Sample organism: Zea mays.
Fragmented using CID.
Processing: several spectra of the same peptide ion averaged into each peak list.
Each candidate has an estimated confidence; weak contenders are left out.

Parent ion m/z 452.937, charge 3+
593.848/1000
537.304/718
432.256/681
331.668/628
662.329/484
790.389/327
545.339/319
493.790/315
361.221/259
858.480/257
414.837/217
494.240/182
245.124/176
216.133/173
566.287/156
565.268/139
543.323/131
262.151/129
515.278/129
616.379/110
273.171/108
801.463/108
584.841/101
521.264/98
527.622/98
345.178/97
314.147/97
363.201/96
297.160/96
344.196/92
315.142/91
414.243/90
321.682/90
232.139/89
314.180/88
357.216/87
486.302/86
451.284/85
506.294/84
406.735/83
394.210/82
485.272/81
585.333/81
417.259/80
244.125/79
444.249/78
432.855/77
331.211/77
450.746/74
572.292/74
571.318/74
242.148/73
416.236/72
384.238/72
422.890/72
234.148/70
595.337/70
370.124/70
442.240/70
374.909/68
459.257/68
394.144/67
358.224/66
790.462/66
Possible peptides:
1. AVISKGGQAIAVSR 0.99
Formula: C58H105N19O18
Cleavages seen: 10 of 13
Residues the ladder does not order: A1-V2, G7-Q8, S13-R14
Assigned peaks: 262.151 y2; 361.221 y3; 432.256 y4; 545.339 y5; 273.171 y5^2; 616.379 y6; 801.463 y8; 858.480 y9; 493.790 y10^2; 537.304 y11^2; 593.848 y12^2; 406.735 b9^2; 245.124 y2-17; 344.196 y3-17; 414.243 y4-18; 485.272 y10-17^2; 584.841 y12-18^2; 585.333 y12-17^2; 216.133 internal SK; 314.147 internal GGQA